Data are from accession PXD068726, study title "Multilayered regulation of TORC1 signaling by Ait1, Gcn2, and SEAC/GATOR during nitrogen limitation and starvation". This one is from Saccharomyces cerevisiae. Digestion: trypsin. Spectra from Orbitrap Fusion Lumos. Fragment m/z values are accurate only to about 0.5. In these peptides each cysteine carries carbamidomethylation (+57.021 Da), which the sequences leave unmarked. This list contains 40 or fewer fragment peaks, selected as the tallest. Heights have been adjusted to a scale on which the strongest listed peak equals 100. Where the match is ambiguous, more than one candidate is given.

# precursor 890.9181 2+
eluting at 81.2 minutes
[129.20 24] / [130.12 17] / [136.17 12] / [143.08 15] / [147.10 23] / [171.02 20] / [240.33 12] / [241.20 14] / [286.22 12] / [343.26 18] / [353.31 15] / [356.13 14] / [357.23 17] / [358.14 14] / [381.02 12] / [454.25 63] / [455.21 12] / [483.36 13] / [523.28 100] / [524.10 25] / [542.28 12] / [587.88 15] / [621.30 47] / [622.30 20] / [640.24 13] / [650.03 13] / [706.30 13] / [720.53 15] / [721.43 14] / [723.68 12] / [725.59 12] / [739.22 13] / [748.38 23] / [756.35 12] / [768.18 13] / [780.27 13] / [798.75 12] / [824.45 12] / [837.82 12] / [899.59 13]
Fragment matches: 523.28 (y5-H3PO4), 621.30 (y5), 147.10 (y1), 748.38 (y14++), 171.02 (b2), 357.23 (y3), 143.08 (a2), 286.22 (b3)
ID: AVDSSNNASNTVPS(+79.97)PIK 99%
Mods: phosphorylation on S14 | Chemical formula: C70H118N21O31P | Calculated monoisotopic mass: 1779.8040 Da | Precursor mass error: +9.9 ppm | Explained intensity: 34% | Bonds covered: 5 of 16 | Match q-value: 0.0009 | Protein match: Transcription initiation factor IIF subunit alpha (TFG1, P41895) | Residues: 642-658 | Taxon: Saccharomyces cerevisiae | Precursor neutral mass: 1779.822 Da | Order not shown by the fragments: A1-V2, S4-V12, P13-S14, P15-I16